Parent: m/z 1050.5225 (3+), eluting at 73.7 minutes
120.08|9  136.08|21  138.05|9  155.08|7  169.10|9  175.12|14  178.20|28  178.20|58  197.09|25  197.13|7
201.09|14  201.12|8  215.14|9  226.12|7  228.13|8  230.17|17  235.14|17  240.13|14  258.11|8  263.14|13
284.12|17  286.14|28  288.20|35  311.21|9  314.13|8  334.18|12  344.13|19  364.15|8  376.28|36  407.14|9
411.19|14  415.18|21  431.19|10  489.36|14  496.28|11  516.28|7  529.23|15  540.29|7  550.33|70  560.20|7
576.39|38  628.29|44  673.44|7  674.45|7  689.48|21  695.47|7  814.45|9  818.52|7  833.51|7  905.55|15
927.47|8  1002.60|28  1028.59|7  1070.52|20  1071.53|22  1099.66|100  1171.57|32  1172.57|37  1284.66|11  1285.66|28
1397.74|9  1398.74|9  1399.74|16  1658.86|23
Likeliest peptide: (ac)-TAAENVC(cam)YTLINVPMDSEPPSEISLK(tmt) (prob. 99%)
Calculated mass: 3148.5511 Da; Error: -1.7 ppm; Explained intensity: 53%; Source protein: Coatomer subunit beta (Copb1, Q9JIF7); Measured neutral mass: 3148.546 Da; Stretches of unproven order: T1-A3, C7-V13, P14-E18
Ions assigned: 376.28 -> y1 | 489.36 -> y2 | 576.39 -> y3 | 689.48 -> y4 | 818.52 -> y5 | 905.55 -> y6 | 1002.60 -> y7 | 1099.66 -> y8 | 550.33 -> y8++ | 1658.86 -> y13 | 286.14 -> b3 | 415.18 -> b4 | 529.23 -> b5 | 628.29 -> b6 | 197.09 -> b2-H2O | 197.13 -> int VP | 201.09 -> int AE | 201.12 -> int IS | 215.14 -> int TL | 228.13 -> int IN | 314.13 -> int SEP | 344.13 -> int PMD | 411.19 -> int SEPP | 560.20 -> int PMDSE | 136.08 -> immonium Y | 230.17 -> whole tag

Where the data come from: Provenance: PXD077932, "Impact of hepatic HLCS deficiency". Sample source (organism): Mus musculus. Conditions of this sample: run type: fraction series; material: liver; genotype: Hlcs floxed; time: 24 h fasted; tmt mix: eGFP-injected control and iCre-injected Hlcs liver knockout; fraction: 14. Digestion protease: trypsin. Peptides were fragmented with HCD and the spectra were recorded on Orbitrap Fusion Lumos.